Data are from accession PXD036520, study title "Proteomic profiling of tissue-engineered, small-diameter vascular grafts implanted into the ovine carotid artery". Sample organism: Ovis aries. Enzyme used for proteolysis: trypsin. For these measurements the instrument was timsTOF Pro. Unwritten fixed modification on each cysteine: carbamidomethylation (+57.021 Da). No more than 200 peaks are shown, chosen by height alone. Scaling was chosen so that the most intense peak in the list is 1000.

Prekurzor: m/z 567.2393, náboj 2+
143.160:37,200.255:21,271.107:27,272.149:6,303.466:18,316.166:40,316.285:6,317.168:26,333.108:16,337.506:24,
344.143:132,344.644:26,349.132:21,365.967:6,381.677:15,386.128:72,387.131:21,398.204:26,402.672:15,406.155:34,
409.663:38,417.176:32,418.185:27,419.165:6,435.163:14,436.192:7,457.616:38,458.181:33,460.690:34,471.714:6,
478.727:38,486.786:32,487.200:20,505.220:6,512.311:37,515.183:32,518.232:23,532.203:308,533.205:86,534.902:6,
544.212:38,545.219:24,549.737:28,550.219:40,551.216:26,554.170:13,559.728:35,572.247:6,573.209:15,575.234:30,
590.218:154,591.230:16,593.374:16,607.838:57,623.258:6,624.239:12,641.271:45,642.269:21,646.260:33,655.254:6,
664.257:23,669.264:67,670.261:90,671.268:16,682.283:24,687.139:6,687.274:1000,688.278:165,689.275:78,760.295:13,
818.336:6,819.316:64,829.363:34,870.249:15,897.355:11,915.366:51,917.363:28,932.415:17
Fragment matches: y(2) 271.107; y(3) 386.128; y(5) 590.218; y(6) 687.274; y(6)++ 344.143; y(7)++ 409.663; y(8) 915.366; y(8)++ 458.181; b(3) 316.166; y(4)-H2O 515.183; y(6)-H2O 669.264; y(8)-H2O 897.355; int(PGFD) 417.176; int(PGFDD) 532.203; y(6)++ 13C 344.644; y(3) 13C 387.131; int(PGFDD) 13C 533.205; y(6) 13C 688.278; y(6) 13C2 689.275
Peptide call: AFPMPGFDDH
Assignment confidence: near certain, 99%
Mass error: -0.6 ppm
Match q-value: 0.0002
Measured neutral mass: 1132.464 Da
Order taken from the database: A1-F2, G6-F7, D9-H10